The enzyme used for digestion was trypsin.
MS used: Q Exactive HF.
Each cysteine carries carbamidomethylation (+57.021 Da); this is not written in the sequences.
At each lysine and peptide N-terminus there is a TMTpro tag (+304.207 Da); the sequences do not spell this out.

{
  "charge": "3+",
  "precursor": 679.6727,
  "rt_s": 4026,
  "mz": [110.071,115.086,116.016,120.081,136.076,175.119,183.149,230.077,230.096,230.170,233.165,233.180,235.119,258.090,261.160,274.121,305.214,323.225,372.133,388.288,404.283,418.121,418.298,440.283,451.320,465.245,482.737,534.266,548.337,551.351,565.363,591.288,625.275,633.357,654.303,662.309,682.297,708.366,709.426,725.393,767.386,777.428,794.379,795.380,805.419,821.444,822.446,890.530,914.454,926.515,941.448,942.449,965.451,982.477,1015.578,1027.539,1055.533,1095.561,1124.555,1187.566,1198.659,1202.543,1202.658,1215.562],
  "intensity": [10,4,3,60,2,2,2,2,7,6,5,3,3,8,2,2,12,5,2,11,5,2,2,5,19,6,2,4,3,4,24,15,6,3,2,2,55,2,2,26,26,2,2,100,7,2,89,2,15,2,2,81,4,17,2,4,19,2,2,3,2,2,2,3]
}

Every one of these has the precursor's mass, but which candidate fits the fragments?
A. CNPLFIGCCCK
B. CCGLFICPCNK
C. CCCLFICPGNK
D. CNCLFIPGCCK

B
b and y ions matched: 2 for A, 13 for B, 4 for C and 2 for D.

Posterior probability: 99%
Peaks accounted for: {"120.081": "F immonium", "230.096": "internal CP-CO", "233.165": "internal LF-CO", "258.090": "internal CP", "261.160": "internal LF", "274.121": "internal IC", "305.214": "whole tag", "372.133": "internal PCN", "418.121": "internal CPC", "451.320": "y1", "465.245": "b1", "548.337": "y2-NH3", "565.363": "y2", "625.275": "b2", "654.303": "a3", "682.297": "b3", "708.366": "y3-NH3", "725.393": "y3", "767.386": "a4", "795.380": "b4", "805.419": "y4-NH3", "822.446": "y4", "914.454": "a5", "942.449": "b5", "965.451": "y5-NH3", "982.477": "y5", "1027.539": "a6", "1055.533": "b6", "1095.561": "y6", "1187.566": "a7", "1215.562": "b7"}